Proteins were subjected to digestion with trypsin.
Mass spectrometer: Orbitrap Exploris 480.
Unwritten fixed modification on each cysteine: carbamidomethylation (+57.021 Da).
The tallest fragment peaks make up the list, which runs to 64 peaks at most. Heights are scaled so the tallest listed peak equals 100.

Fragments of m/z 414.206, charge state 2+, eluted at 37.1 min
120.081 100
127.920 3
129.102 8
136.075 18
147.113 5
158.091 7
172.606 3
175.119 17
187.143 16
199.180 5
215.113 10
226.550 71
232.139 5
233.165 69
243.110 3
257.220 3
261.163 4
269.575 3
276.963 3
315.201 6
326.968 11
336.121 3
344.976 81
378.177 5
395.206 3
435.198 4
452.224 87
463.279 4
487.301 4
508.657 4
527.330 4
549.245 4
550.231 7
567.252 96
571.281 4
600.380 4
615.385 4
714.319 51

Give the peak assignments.
120.081 F immonium | 567.252 y5 | 452.224 y4 | 233.165 a2 | 714.319 y6 | 136.075 Y immonium | 175.119 y1 | 215.113 y2-NH3 | 550.231 y5-NH3 | 158.091 y1-NH3 | 232.139 y2 | 378.177 y3-NH3 | 549.245 y5-H2O | 261.163 b2 | 435.198 y4-NH3 | 395.206 y3 | 336.121 internal-DGY

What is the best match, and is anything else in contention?
LFDGYGR (99%)

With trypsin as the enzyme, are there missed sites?
Missed cleavages: none.

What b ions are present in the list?
b2.